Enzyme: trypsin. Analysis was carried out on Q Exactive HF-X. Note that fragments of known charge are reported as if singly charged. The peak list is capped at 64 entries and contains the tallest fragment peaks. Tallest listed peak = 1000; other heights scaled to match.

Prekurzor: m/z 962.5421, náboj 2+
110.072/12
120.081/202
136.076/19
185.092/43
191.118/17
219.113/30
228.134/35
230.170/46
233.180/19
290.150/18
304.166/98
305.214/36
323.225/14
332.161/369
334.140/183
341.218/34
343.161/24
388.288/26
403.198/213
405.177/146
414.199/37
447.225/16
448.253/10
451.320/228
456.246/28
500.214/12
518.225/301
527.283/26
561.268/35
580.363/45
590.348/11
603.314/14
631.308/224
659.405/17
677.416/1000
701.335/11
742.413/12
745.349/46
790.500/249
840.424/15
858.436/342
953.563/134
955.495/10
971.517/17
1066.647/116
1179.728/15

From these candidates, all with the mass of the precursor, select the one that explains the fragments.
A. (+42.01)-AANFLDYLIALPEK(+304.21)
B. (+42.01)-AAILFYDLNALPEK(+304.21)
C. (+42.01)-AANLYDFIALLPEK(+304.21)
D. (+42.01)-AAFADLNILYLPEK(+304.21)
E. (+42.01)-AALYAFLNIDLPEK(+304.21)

D
Ion types: b and y; matched: 5 for A, 5 for B, 5 for C, 15 for D and 5 for E.

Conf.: near certain
Fragment ions: y3+ (677.416), b3+ (332.161), b8+ (858.436), b5+ (518.225), y4+ (790.500), y1+ (451.320), b6+ (631.308), b4+ (403.198), Imm-F (120.081), int. FAD (334.140), int. AFAD (405.177), y5+ (953.563), y6+ (1066.647), a3+ (304.166), b7+ (745.349), y2+ (580.363), b2+ (185.092), int. ADLN (414.199), tag ion (305.214), int. LN (228.134), int. LNI (341.218), int. AF (219.113), int. DLNI (456.246), int. DLN (343.161), Imm-Y (136.076), int. AFA (290.150), int. AF-CO (191.118), b9+ (971.517), y3-H2O+ (659.405), int. FADL (447.225), y7+ (1179.728), b8-H2O+ (840.424), a6+ (603.314), b5-H2O+ (500.214)